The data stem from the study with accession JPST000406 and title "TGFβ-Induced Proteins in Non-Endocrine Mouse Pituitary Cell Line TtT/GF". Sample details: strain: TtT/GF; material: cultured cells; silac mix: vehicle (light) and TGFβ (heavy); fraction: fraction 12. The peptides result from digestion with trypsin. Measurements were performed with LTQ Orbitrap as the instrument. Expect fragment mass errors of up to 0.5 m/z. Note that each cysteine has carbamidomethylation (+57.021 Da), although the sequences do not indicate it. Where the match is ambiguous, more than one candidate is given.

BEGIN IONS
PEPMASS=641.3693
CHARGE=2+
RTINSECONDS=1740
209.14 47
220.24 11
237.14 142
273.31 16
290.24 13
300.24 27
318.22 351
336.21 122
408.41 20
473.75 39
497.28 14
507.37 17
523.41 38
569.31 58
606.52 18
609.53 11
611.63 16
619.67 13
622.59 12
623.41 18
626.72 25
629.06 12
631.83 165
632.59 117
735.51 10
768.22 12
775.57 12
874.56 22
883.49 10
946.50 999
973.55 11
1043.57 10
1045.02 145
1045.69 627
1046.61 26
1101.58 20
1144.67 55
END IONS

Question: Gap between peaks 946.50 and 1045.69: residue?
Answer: For a gap of 99.19, the match is valine (V), with residue mass 99.07.

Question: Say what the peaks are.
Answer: {"946.50": "y8", "1045.69": "y9", "318.22": "b3-H2O", "237.14": "b2", "336.21": "b3", "1144.67": "y10", "209.14": "a2", "473.75": "y8^2", "523.41": "y9^2", "1046.61": "y9 isotope", "874.56": "b8", "1101.58": "b10", "507.37": "y4"}

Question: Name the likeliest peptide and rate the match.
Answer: HVVPNEVVVQR(+6) - 0.99

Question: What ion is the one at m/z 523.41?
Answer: m/z 523.41 is due to y9^2, that is, the last 9 residues (VPNEVVVQR), charge 2+.

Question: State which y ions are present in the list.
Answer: y4, y8, y9 and y10.